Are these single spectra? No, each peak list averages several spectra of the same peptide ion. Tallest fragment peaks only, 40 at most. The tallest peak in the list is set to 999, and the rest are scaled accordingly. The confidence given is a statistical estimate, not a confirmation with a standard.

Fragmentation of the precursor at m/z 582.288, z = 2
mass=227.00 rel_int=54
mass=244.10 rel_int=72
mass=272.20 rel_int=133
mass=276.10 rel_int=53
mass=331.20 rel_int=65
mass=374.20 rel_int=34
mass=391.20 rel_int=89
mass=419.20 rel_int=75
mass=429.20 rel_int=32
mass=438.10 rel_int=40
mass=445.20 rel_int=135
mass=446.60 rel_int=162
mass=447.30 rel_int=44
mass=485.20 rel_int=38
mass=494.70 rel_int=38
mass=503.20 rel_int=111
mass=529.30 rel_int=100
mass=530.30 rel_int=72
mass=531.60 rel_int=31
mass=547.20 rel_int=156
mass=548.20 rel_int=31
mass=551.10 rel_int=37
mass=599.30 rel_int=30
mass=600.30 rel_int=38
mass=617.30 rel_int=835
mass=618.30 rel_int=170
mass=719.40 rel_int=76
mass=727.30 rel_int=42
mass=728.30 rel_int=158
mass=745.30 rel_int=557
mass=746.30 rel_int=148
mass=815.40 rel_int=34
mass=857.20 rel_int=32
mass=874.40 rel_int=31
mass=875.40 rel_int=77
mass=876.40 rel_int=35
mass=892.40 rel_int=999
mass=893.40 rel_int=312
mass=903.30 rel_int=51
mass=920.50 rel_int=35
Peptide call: TGIFQGDNSPK 0.99
Modified residues: none
Molecular formula: C50H78N14O18
Theoretical neutral mass: 1162.5619 Da
Share of listed intensity explained: 89%
Residues the ladder does not order: T1-G2, G6-D7, P10-K11
Assignments:
ion	m/z
b3	272.20
y3	331.20
a4	391.20
b4	419.20
y4	445.20
y8++	446.60
y9++	503.20
b5-H2O	529.30
b5	547.20
b5 iso1	548.20
y6-H2O	599.30
y6-NH3	600.30
y6	617.30
y6 iso1	618.30
b7	719.40
y7-H2O	727.30
y7-NH3	728.30
y7	745.30
y7 iso1	746.30
b8-H2O	815.40
y8-H2O	874.40
y8-NH3	875.40
y8-NH3 iso1	876.40
y8	892.40
y8 iso1	893.40
b9-NH3	903.30
b9	920.50

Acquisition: Sample: Schizosaccharomyces pombe. Fragmentation was done with CID. Fragments were measured at unit resolution, so match them within 0.5 m/z.